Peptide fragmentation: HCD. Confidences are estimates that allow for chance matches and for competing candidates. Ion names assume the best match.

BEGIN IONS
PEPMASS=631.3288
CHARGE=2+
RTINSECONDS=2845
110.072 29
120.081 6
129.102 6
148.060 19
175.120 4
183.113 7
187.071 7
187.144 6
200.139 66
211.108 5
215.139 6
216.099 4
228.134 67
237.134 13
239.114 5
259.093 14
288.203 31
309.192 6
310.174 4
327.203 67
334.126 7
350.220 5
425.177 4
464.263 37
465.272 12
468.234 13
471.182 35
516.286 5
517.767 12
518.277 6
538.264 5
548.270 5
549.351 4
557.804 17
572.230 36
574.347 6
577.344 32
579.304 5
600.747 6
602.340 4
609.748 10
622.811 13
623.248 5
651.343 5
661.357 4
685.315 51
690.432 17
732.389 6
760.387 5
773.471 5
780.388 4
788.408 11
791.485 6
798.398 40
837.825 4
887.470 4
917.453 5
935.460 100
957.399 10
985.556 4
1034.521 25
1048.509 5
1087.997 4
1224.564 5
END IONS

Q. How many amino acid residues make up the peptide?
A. 11 residues long.

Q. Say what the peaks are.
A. 148.06 -> y1 +E | 334.13 -> y3 +GE | 471.18 -> y4 +H | 572.23 -> y5 +T | 685.32 -> y6 +I | 798.40 -> y7 +I | 935.46 -> y8 +H | 468.23 -> y8 2+ | 1034.52 -> y9 +V | 517.77 -> y9 2+ | 228.13 -> b2 +NL | 327.20 -> b3 +V | 464.26 -> b4 +H | 577.34 -> b5 +I | 690.43 -> b6 +I | 791.49 -> b7 +T | 985.56 -> b9 +HG | 557.80 -> b10 2+ +E | 259.09 -> y2-H2O | 780.39 -> y7-H2O | 917.45 -> y8-H2O | 211.11 -> b2-NH3 | 309.19 -> b3-H2O | 310.17 -> b3-NH3 | 773.47 -> b7-H2O | 200.14 -> a2 | 549.35 -> a5 | 622.81 -> precursor-NH3 2+ | 187.07 -> int. GE | 187.14 -> int. IT-CO | 215.14 -> int. IT | 237.13 -> int. VH | 239.11 -> int. TH | 350.22 -> int. LVH | 425.18 -> int. THGE | 110.07 -> immonium H

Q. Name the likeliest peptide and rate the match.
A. NLVHIITHGEE - confident

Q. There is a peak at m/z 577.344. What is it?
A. The identity of the m/z 577.344 peak is b5: the first 5 residues (NLVHI), charge 1+.